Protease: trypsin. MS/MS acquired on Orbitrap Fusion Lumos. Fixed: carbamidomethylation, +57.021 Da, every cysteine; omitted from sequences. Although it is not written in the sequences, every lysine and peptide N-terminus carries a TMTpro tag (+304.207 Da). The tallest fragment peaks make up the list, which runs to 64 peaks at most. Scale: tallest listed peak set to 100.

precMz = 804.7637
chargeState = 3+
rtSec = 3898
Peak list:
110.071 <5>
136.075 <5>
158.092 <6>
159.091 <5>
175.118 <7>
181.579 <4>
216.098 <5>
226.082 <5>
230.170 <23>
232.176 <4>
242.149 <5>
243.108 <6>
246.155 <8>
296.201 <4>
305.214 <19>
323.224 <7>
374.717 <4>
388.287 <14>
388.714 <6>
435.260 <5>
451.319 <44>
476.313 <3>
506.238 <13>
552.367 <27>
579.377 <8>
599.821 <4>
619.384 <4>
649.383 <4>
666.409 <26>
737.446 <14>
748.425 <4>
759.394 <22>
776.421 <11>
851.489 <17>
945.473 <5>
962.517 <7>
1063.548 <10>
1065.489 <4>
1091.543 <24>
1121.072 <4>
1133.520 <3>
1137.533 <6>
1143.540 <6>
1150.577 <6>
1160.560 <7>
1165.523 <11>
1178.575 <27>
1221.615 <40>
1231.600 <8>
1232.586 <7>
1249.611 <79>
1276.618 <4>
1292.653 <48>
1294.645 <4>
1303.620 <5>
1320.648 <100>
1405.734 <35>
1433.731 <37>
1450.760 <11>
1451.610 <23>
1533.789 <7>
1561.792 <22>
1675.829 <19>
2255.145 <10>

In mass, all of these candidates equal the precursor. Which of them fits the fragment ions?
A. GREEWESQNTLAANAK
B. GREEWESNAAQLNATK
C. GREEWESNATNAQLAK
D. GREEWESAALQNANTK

Answer: D, GREEWESAALQNANTK. Ion types: b and y; matched: 7 for A, 10 for B, 7 for C and 14 for D.

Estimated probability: 99%
Peak identities:
159.09: W immonium
216.10: int NT
242.15: int LQ
243.11: int QN
305.21: intact tag
388.71: b4^2
451.32: y1
552.37: y2
619.38: a3
649.38: y3-NH3
666.41: y3
737.45: y4
748.43: a4
759.39: b4-NH3
776.42: b4
851.49: y5
945.47: b5-NH3
1063.55: a6
1091.54: b6
1150.58: a7
1160.56: b7-H2O
1178.58: b7
1221.62: a8
1231.60: b8-H2O
1232.59: b8-NH3
1249.61: b8
1292.65: a9
1303.62: b9-NH3
1320.65: b9
1405.73: a10
1433.73: b10
1533.79: a11
1561.79: b11
1675.83: b12